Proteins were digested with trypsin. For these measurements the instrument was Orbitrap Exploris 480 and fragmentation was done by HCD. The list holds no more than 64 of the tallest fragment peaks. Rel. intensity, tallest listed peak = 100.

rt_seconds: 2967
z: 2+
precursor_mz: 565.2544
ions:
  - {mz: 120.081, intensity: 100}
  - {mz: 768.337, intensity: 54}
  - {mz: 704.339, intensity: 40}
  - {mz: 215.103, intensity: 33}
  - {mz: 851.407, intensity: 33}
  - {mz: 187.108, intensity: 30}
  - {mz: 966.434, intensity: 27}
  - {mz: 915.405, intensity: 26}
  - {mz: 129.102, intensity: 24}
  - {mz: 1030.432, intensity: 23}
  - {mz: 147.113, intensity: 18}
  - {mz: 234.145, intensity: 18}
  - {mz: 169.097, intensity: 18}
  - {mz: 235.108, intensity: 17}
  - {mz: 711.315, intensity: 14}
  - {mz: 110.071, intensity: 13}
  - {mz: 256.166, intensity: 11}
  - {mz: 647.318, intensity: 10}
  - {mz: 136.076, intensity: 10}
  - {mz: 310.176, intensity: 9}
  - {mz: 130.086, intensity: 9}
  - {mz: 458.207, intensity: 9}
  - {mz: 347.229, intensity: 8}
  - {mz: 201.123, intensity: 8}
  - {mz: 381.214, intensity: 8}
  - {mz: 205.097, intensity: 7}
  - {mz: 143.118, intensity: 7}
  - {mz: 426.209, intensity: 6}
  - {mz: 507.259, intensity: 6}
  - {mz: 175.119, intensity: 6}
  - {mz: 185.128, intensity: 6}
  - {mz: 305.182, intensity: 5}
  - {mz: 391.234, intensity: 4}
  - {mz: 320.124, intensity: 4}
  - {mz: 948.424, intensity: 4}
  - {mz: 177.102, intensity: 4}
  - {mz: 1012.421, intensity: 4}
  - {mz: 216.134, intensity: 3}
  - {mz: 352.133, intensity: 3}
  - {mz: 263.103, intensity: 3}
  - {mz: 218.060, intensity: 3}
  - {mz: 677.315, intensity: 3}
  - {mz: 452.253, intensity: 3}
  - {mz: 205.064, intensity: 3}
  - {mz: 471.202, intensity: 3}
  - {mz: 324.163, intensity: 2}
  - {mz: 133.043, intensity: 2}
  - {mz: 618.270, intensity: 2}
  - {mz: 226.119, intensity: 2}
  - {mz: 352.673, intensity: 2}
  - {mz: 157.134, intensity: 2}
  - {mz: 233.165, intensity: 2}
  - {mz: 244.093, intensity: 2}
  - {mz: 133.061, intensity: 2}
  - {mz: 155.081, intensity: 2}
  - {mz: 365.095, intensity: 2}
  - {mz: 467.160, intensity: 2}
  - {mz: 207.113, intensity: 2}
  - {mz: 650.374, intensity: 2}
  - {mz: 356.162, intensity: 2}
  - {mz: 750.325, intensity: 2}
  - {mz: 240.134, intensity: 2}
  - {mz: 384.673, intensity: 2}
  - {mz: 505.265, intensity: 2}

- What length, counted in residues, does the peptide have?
  Residues: 10.

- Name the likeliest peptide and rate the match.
  VDFGM[+15.9949]GC[+57.0215]LSK, 99%

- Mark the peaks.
  120.081 is F immonium | 768.337 is y7 | 704.339 is y7-CH4SO | 215.103 is b2 | 851.407 is y8-CH4SO | 187.108 is a2 | 966.434 is y9-CH4SO | 915.405 is y8 | 129.102 is y1-H2O | 1030.432 is y9 | 147.113 is y1 | 234.145 is y2 | 235.108 is int(DF-CO) | 711.315 is y6 | 647.318 is y6-CH4SO | 130.086 is y1-NH3 | 458.207 is y8++ | 347.229 is y3 | 201.123 is int(LS) | 205.097 is int(FG) | 426.209 is y8-CH4SO++ | 507.259 is y4 | 320.124 is int(DFG) | 177.102 is int(FG-CO) | 1012.421 is y9-H2O | 216.134 is y2-H2O | 352.133 is int(FGM[+15.9949]) | 263.103 is int(DF) | 218.060 is int(GC[+57.0215]) | 205.064 is int(GM[+15.9949]) | 324.163 is y6-CH4SO++ | 133.043 is C(cam) immonium | 352.673 is y7-CH4SO++ | 365.095 is int(M[+15.9949]GC[+57.0215]) | 467.160 is int(DFGM[+15.9949]) | 356.162 is y6++ | 750.325 is y7-H2O | 384.673 is y7++

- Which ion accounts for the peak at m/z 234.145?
  m/z 234.145 is identified as y2, representing the last 2 residues (SK), charge 1+.

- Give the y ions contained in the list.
  y1, y2, y3, y4, y6, y7, y8 and y9.